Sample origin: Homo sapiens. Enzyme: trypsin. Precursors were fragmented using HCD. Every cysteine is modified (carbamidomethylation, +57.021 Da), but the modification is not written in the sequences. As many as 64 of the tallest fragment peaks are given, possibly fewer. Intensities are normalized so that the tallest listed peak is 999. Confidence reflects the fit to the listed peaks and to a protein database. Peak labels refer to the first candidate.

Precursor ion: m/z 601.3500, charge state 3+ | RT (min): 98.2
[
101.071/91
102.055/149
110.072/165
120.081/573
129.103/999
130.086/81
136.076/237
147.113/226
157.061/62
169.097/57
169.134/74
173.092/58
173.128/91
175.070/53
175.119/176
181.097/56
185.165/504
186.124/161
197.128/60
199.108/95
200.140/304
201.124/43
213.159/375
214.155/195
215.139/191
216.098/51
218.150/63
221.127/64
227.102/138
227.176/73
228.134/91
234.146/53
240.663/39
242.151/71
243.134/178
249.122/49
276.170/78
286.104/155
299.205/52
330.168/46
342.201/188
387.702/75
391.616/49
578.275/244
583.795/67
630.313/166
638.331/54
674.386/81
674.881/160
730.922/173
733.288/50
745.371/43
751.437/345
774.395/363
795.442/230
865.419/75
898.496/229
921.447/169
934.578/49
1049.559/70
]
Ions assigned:
147.113 → y1
234.146 → y2
578.275 → y5
774.395 → y7
387.702 → y7^2
1049.559 → y9
674.386 → y12^2
730.922 → y13^2
795.442 → y14^2
213.159 → b2
342.201 → b3
129.103 → y1-H2O
130.086 → y1-NH3
330.168 → y6-H2O^2
185.165 → a2
299.205 → int(LGK)
102.055 → imm(E)
120.081 → imm(F)
Best hit: VLEILGKKFPVTENSK
Reliability: near certain
Modified residues: none; Calculated mass: 1801.0349 Da; Precursor error: -3.7 ppm; Explained intensity: 49%; Species: Homo sapiens; Precursor neutral mass: 1801.028 Da; Residues whose order the peaks leave open: V1-L2, L5-K7, K8-F9, P10-V11, T12-N14